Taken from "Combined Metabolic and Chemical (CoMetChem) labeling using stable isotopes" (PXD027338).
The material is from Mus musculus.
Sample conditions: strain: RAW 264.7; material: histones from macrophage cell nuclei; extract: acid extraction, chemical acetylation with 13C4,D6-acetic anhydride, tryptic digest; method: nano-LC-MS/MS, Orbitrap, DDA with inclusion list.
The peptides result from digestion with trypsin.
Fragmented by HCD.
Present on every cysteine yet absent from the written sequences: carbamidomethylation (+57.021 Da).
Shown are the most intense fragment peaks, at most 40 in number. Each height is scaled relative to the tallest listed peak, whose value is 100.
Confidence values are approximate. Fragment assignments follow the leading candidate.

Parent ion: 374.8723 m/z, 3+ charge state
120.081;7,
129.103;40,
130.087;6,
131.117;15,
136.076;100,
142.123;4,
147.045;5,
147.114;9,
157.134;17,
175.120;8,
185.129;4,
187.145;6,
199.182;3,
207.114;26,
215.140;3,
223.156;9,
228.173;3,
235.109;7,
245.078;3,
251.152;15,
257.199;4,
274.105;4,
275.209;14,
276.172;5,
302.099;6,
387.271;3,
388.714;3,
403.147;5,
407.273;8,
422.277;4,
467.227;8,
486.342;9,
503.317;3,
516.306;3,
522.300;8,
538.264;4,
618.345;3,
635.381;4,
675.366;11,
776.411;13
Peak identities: 136.08 = imm. Y | 129.10 = y1-H2O | 207.11 = AY-CO internal | 251.15 = b2 | 275.21 = y2 | 147.11 = y1 | 223.16 = a2 | 467.23 = b4 | 120.08 = imm. F | 235.11 = AY internal | 130.09 = y1-NH3 | 187.15 = LT-CO internal | 276.17 = FK internal | 538.26 = b5 | 257.20 = y2-H2O | 422.28 = y3 | 215.14 = LT internal
Possible identities:
#1 HLTDAYFKK	99%
Elemental formula: C53H79N13O14 | Calculated monoisotopic mass: 1121.5869 Da | Mass error: +7.2 ppm | Bonds covered: 6 of 8 | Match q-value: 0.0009 | Protein: Large ribosomal subunit protein eL6 (Rpl6, P47911) | Taxon: Mus musculus